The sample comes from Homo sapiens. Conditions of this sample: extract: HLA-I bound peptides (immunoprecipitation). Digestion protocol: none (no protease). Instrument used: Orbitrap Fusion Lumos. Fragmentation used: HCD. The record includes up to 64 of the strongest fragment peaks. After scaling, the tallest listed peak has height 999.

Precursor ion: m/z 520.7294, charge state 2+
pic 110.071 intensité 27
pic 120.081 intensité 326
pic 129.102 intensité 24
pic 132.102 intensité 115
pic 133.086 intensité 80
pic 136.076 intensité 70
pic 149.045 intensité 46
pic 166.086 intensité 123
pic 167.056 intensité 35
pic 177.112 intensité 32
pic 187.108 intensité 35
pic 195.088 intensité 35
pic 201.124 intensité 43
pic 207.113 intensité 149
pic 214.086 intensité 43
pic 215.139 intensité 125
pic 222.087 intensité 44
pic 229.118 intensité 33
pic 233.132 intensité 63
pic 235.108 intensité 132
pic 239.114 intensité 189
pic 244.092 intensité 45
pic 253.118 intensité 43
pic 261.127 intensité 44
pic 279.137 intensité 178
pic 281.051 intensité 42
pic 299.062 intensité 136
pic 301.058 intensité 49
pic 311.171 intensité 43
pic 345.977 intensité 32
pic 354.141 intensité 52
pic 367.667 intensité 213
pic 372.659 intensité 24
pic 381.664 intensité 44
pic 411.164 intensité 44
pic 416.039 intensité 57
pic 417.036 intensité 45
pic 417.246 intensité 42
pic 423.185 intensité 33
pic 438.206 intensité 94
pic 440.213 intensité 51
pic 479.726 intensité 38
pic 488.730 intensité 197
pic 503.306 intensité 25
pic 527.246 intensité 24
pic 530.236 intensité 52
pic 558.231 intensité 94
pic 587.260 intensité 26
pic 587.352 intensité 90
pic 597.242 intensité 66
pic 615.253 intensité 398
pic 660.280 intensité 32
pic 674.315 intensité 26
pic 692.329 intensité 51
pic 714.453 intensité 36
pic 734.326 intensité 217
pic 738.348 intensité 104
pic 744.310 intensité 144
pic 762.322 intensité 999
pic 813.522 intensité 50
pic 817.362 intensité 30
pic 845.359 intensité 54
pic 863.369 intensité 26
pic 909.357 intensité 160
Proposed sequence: THDGFGFM[Oxidation]L (very strong, 99%)
Elemental formula: C47H65N11O14S
Monoisotopic mass: 1039.4433 Da
Precursor error: +0.9 ppm
Intensity explained: 61%
Bond coverage: 7 of 8
Protein match: Delta(14)-sterol reductase TM7SF2 (TM7SF2, O76062)
Species: Homo sapiens
Residues whose order the peaks leave open: T1-H2
Fragment matches: H immonium (110.071); F immonium (120.081); y1 (132.102); y2-CH4SO (215.139); b2 (239.114); y2-H2O (261.127); y2 (279.137); b3 (354.141); b7-H2O^2 (372.659); b7^2 (381.664); b4 (411.164); p-CH4SO^2 (488.730); a5 (530.236); b5 (558.231); a6 (587.260); b6-H2O (597.242); b6 (615.253); a7 (734.326); y7-CH4SO (738.348); b7-H2O (744.310); b7 (762.322); b8-CH4SO (845.359); b8 (909.357)